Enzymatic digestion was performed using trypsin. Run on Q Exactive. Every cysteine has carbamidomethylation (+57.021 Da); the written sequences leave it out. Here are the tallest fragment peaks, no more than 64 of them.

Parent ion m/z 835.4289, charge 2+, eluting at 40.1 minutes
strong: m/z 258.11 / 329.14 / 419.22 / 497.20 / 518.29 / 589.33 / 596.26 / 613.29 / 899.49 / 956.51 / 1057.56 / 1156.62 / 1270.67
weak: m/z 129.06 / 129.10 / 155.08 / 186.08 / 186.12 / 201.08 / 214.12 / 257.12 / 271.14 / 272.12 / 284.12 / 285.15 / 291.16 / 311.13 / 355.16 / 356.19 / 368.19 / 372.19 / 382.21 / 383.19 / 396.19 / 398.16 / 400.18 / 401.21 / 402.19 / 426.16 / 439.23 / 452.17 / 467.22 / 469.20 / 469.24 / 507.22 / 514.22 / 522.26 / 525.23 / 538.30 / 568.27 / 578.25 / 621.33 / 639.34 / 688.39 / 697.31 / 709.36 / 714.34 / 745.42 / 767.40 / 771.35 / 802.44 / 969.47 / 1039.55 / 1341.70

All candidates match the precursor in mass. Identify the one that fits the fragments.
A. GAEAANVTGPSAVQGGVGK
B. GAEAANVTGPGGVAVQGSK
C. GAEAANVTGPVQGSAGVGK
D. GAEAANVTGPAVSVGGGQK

Answer: B
b and y ions that find a matching peak: 15 for A, 21 for B, 16 for C and 15 for D.

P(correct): 99%
Annotated peaks:
y12	1057.56
y11	956.51
y10	899.49
y14	1270.67
y4	419.22
y6	589.33
y13	1156.62
b6-NH3	497.20
b3	258.11
b7-NH3	596.26
b4	329.14
y5	518.29
b7	613.29
y3	291.16
b2	129.06
b5	400.18
y4-NH3	402.19
y15	1341.70
y4-H2O	401.21
int(AE)	201.08
b4-H2O	311.13
int(AAN)	257.12
b8-NH3	697.31
y8	745.42
a5	372.19
b6	514.22
int(AEA)	272.12
b8	714.34
int(GP)	155.08
int(AN)	186.08
y9	802.44
y12-H2O	1039.55
int(AANV)	356.19
y7	688.39
y1-H2O	129.10
b9	771.35
int(NV)	214.12
int(PGGVA)	382.21
int(ANV)	285.15
int(NV-CO)	186.12